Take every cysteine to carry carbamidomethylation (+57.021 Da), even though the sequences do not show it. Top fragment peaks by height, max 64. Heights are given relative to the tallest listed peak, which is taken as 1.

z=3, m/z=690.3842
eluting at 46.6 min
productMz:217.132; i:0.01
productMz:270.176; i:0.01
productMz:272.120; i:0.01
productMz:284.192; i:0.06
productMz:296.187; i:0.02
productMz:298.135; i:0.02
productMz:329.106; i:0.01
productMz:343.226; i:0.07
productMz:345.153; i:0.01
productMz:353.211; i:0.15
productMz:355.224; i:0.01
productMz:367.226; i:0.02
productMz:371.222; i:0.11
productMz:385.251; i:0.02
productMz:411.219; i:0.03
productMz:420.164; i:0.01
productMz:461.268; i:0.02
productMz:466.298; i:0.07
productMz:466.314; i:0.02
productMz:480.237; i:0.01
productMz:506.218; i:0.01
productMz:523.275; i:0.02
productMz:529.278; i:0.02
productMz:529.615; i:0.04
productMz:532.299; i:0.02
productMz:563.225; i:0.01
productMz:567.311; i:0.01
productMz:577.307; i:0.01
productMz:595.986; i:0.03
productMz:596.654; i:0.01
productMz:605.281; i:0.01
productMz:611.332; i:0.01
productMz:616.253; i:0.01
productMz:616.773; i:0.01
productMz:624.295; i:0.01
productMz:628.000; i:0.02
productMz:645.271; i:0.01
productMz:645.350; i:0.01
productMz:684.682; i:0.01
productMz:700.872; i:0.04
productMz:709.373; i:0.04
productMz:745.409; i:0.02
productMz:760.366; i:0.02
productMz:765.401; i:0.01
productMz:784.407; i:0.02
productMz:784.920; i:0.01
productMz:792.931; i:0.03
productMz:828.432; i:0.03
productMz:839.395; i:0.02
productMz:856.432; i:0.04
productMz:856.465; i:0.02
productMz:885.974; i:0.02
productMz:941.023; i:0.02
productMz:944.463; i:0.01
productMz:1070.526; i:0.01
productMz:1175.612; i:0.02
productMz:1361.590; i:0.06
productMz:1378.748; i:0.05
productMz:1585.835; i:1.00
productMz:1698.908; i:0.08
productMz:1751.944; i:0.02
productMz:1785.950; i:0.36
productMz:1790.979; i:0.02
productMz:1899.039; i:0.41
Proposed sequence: AVISIPAEISKEDAIAEGKK, probability 0.90
Mods: none; Chemical formula: C91H157N23O31; Monoisotopic mass: 2068.1416 Da; Share of listed intensity explained: 74%; Bonds covered: 8 of 19; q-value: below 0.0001; Measured neutral mass: 2068.131 Da; Order taken from the database: A1-V2, P6-A7, E8-I9, S10-I15, E17-K20
Fragment ions:
* 461.27 = y(4)
* 532.30 = y(5) +A
* 1175.61 = y(11)
* 709.37 = y(13)^2 +EI
* 1585.84 = y(15) +PA
* 1698.91 = y(16) +I
* 1785.95 = y(17) +S
* 595.99 = y(17)^3
* 1899.04 = y(18) +I
* 284.19 = b(3) +AVI
* 371.22 = b(4) +S
* 700.87 = y(13)-NH3^2
* 784.41 = y(15)-H2O^2
* 784.92 = y(15)-NH3^2
* 941.02 = y(18)-H2O^2
* 353.21 = b(4)-H2O
* 466.30 = b(5)-H2O
* 611.33 = b(12)-NH3^2
* 298.14 = internal-PAE
* 411.22 = internal-IPAE

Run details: Peptides were generated by digestion with trypsin.